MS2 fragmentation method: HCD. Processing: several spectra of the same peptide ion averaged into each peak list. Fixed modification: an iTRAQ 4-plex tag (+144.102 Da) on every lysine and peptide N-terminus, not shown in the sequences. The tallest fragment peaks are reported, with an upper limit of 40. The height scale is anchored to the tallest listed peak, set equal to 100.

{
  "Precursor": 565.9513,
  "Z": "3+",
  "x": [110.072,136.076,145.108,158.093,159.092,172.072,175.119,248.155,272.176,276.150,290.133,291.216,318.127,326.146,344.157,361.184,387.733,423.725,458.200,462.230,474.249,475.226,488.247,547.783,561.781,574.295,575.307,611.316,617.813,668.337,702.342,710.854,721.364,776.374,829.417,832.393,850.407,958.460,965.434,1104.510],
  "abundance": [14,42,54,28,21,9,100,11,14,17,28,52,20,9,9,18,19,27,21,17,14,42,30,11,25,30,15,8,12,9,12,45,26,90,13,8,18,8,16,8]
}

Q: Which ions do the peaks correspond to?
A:
175.119 → y1+
361.184 → y3+
475.226 → y4+
574.295 → y5+
721.364 → y6+
850.407 → y7+
965.434 → y8+
617.813 → y10++
710.854 → y11++
276.150 → b1+
462.230 → b2+
423.725 → b5++
488.247 → b6++
561.781 → b7++
611.316 → b8++
668.337 → b9++
158.093 → y1-NH3+
344.157 → y3-NH3+
458.200 → y4-NH3+
832.393 → y7-H2O+
702.342 → y11-NH3++
829.417 → b5-NH3+
958.460 → b6-NH3+
248.155 → a1+
172.072 → internal NG
159.092 → imm. W
145.108 → tag ion
575.307 → y5+ iso1

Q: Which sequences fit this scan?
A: MWIRDEFVNGER
Est. probability: 0.99
Competing matches: none close